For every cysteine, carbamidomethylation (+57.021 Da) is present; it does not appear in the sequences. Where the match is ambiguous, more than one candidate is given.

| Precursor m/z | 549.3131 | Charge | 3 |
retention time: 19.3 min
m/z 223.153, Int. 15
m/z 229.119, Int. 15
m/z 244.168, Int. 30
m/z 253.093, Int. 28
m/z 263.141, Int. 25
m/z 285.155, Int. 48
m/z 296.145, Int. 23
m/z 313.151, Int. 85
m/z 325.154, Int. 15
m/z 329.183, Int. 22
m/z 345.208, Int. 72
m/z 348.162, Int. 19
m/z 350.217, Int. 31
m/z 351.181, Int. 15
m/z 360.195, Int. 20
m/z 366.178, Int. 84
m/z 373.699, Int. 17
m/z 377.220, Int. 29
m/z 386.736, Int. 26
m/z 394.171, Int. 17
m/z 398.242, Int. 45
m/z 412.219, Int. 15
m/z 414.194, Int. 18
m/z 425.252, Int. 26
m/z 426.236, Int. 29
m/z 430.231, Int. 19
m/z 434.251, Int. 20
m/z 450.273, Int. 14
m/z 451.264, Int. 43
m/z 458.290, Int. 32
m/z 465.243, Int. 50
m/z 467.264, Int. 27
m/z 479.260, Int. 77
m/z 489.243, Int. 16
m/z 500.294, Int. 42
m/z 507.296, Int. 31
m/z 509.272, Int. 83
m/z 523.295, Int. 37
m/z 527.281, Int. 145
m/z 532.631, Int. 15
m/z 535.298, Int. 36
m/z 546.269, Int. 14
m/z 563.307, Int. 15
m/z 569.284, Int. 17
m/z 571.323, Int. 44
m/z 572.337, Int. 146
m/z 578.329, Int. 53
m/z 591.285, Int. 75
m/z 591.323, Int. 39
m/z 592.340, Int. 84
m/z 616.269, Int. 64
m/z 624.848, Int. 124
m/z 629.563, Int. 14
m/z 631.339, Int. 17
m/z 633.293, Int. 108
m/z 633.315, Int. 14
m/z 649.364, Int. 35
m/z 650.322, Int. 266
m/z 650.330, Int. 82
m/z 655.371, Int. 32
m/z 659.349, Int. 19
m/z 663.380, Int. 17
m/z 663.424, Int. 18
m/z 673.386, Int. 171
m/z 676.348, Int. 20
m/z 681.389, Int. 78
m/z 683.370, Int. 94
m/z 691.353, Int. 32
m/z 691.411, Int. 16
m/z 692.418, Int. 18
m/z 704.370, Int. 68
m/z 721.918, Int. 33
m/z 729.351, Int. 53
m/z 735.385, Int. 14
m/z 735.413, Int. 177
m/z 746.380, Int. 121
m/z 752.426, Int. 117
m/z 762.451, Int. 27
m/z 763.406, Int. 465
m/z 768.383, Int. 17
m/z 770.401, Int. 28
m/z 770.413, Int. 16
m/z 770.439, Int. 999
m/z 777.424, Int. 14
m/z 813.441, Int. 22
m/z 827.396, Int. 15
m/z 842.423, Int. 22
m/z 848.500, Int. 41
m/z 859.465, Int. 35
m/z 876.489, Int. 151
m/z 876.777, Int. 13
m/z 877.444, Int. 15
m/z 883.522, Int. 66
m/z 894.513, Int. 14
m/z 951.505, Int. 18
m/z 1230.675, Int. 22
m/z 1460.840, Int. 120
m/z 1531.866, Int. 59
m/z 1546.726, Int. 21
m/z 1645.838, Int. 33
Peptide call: NAVLHDLLPTNITPK
Conf.: 99%
Alternatives: none
PTMs: none; Calculated mass: 1644.9199 Da; Error: -1.5 ppm; Explained intensity: 70%; Cleavages seen: 13 of 14; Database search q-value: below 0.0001; Source protein: Transcription termination/antitermination protein NusA (nusA, B2UQQ4)
Peak assignments:
- internal-DL, 229.12
- y2, 244.17
- internal-HD, 253.09
- b3, 285.16
- internal-PTN, 313.15
- internal-TNI, 329.18
- y3, 345.21
- internal-VLH, 350.22
- internal-LHD, 366.18
- b7-NH3++, 373.70
- b4, 398.24
- internal-LPTN, 426.24
- b8-NH3++, 430.23
- y4, 458.29
- internal-VLHD, 465.24
- internal-LHDL, 479.26
- internal-PTNIT, 527.28
- b5, 535.30
- y5, 572.34
- y11++, 624.85
- b6-NH3, 633.29
- b6, 650.32
- y6-H2O, 655.37
- y6, 673.39
- y12++, 681.39
- y13-H2O++, 721.92
- a7, 735.41
- b7-NH3, 746.38
- y7-H2O, 752.43
- b7, 763.41
- y7, 770.44
- a8, 848.50
- b8-NH3, 859.47
- b8, 876.49
- y8, 883.52
- y11-H2O, 1230.68
- y13, 1460.84
- y14, 1531.87

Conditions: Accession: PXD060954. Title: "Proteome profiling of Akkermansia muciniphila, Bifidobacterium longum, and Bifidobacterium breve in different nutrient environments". Organism(s): Akkermansia muciniphila ATCC BAA-835. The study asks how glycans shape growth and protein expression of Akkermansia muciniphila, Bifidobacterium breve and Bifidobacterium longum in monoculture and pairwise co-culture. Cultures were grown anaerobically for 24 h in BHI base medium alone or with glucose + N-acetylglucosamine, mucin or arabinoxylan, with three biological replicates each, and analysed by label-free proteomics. Sample details: strain: ATCC BAA-835; treatment: monoculture; medium: BHI base medium; material: cell pellet; time: 24 h. The digestion used trypsin. Spectra were acquired on timsTOF Pro.